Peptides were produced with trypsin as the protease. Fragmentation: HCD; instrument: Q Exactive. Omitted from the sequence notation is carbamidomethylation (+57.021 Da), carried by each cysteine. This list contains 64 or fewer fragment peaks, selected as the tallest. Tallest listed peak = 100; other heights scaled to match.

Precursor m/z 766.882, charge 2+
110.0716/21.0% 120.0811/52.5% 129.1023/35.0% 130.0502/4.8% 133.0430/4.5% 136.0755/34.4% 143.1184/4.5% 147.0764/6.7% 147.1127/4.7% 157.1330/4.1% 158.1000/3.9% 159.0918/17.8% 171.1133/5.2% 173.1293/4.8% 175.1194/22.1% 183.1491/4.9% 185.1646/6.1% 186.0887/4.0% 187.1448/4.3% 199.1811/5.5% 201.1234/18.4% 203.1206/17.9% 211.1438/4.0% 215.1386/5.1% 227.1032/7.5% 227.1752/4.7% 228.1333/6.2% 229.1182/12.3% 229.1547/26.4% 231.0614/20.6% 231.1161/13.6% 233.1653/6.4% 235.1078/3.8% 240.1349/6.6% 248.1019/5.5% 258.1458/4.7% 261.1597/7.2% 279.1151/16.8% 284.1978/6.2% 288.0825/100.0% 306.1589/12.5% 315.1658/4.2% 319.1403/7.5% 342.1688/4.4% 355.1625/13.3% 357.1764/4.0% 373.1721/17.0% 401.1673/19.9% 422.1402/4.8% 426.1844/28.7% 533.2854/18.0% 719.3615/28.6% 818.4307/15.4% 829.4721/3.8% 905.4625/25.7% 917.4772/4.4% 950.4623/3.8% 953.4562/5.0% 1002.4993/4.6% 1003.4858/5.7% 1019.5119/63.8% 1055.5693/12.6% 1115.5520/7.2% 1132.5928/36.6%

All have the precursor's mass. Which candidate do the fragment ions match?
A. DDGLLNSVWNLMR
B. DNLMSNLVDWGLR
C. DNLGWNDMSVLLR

Selected: A, DDGLLNSVWNLMR. Counting the matched b and y ions gives 11 for A, 1 for B and 1 for C.

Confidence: very strong, 99%
Ions assigned: 175.1194 y1, 306.1589 y2, 533.2854 y4, 719.3615 y5, 818.4307 y6, 905.4625 y7, 1019.5119 y8, 1132.5928 y9, 231.0614 b2, 288.0825 b3, 401.1673 b4, 1115.5520 y9-NH3, 373.1721 a4, 143.1184 internal-GL-CO, 171.1133 internal-GL, 199.1811 internal-LL-CO, 227.1752 internal-LL, 228.1333 internal-LN, 284.1978 internal-GLL, 315.1658 internal-LNS, 159.0918 Imm-W